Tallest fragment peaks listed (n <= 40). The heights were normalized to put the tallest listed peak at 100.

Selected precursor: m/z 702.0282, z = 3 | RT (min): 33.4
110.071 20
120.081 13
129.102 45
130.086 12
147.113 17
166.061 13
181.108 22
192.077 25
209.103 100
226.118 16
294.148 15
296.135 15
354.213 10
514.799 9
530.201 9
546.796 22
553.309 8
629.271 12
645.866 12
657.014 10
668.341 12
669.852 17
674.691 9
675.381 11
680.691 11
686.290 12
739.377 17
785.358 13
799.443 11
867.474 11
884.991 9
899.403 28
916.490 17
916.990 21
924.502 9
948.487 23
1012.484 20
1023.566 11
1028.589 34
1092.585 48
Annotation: H immonium (110.071) | F immonium (120.081) | y1-H2O (129.102) | y1-NH3 (130.086) | y1 (147.113) | a2 (181.108) | b2 (209.103) | PQ internal (226.118) | y2 (294.148) | b3 (296.135) | PQK internal (354.213) | y10-CH4SO++ (514.799) | b5 (530.201) | y10++ (546.796) | b6 (629.271) | y6 (668.341) | y7-CH4SO (675.381) | prec-CH4SO+++ (680.691) | b7 (686.290) | y7 (739.377) | b8 (785.358) | y8 (867.474) | b9 (899.403) | y18-CH4SO++ (916.490) | y18-CH4SO++ iso1 (916.990) | y18++ (948.487) | b10 (1012.484) | y10-CH4SO (1028.589) | y10 (1092.585)
Likeliest peptide: AHSSM(ox)VGVNLPQKAGGFLM(ox)K
Reliability: confident, 99%
Modifications: oxidation on M5 and oxidation on M19
Elemental formula: C91H150N26O27S2
Matched intensity: 82%
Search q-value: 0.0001
Protein's organism: Homo sapiens
Measured neutral mass: 2103.063 Da

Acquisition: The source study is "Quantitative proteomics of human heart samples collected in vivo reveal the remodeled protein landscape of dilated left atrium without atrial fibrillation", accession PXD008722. Sample species: Homo sapiens. Experimental condition: material: right atrium biopsy; clinical group: mitral valve regurgitation; fraction: 5. enzyme=trypsin. Note that the data were acquired on Q Exactive with HCD fragmentation.